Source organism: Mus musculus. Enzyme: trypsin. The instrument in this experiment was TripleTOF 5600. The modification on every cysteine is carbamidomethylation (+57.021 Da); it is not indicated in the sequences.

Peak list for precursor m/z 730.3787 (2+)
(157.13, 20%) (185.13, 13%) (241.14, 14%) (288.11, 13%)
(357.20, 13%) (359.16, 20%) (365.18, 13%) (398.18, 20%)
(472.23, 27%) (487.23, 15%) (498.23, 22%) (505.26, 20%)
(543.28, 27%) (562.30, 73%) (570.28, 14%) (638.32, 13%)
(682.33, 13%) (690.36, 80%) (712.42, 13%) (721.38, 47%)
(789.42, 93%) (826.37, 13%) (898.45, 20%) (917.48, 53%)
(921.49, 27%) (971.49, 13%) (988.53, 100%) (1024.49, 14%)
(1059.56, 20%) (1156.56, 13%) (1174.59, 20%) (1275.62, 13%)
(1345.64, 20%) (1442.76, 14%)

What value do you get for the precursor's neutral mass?
1458.743 Da, obtained as 2 × (m/z − 1.00728).

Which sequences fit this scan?
1. LATDAAQVQGATGTR [firm]

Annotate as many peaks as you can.
y6 562.30, y7 690.36, y8 789.42, y9 917.48, y10 988.53, y11 1059.56, y12 1174.59, y13 1275.62, y13^2+ 638.32, b5 472.23, b6 543.28, b9 898.45, y10-NH3 971.49, y12-H2O 1156.56, parent-H2O^2+ 721.38

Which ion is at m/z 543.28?
The peak at m/z 543.28 comes from b6, that is, the first 6 residues (LATDAA), charge 1+.

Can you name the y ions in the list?
y6, y7, y8, y9, y10, y11, y12 and y13.

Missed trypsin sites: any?
It has none.

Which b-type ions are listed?
b5, b6 and b9.